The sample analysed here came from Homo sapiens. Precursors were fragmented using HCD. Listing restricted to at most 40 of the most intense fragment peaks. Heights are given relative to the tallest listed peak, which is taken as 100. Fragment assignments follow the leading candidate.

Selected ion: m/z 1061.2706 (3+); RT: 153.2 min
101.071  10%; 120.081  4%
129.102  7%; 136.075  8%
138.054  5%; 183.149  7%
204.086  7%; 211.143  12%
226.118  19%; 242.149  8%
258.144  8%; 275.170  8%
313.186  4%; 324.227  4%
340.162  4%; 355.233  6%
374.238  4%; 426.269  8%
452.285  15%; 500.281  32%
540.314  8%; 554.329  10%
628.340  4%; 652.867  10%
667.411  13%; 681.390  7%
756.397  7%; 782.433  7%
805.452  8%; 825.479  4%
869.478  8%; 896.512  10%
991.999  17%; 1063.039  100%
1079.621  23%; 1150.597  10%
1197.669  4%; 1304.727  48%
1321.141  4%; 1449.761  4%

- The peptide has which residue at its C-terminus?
  K = lysine.

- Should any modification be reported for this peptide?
  Nope.

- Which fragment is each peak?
  275.170 (y2) | 500.281 (y4) | 628.340 (y5) | 756.397 (y6) | 869.478 (y7) | 1079.621 (y9) | 540.314 (y9^2) | 1304.727 (y11) | 652.867 (y11^2) | 355.233 (b3) | 426.269 (b4) | 554.329 (b5) | 667.411 (b6) | 825.479 (b8) | 896.512 (b9) | 1197.669 (b12) | 129.102 (y1-18) | 258.144 (y2-17) | 183.149 (internal-PL-28) | 211.143 (internal-PL) | 226.118 (internal-QP) | 242.149 (internal-LQ) | 313.186 (internal-LQA) | 324.227 (internal-PLL) | 452.285 (internal-PLLQ) | 681.390 (internal-PLLQTQ) | 101.071 (Q immonium)

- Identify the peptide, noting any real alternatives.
  LLQAQISAASITPLLQTQPQPLLQQPQQK (very strong)

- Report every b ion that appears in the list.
  b3, b4, b5, b6, b8, b9 and b12.

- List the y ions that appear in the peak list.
  y2, y4, y5, y6, y7, y9 and y11.